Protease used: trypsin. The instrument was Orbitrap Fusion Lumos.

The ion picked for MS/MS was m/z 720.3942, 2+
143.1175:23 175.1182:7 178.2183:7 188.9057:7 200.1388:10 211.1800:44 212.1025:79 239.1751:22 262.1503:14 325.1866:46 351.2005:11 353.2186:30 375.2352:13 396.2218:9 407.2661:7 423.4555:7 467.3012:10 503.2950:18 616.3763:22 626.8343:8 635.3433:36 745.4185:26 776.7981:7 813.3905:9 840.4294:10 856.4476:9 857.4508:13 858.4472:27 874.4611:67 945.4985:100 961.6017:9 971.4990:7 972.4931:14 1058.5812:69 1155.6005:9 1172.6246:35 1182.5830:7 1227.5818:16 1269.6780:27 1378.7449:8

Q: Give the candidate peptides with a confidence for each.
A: GIPNLAEELQISR - confident, 99%

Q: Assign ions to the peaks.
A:
143.1175 → a2
175.1182 → y1
212.1025 → int. PN
262.1503 → y2
325.1866 → int. IPN
375.2352 → y3
396.2218 → int. PNLA
503.2950 → y4
616.3763 → y5
626.8343 → y11-17^2
635.3433 → y11^2
745.4185 → y6
856.4476 → y7-18
874.4611 → y7
945.4985 → y8
1058.5812 → y9
1155.6005 → y10-17
1172.6246 → y10
1269.6780 → y11

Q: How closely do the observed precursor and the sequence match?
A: Since the calculated m/z is 720.3963, the error works out to -2.9 ppm.

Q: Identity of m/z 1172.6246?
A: m/z: 1172.6246 | Ion: y10 | Description: the last 10 residues (NLAEELQISR), charge 1+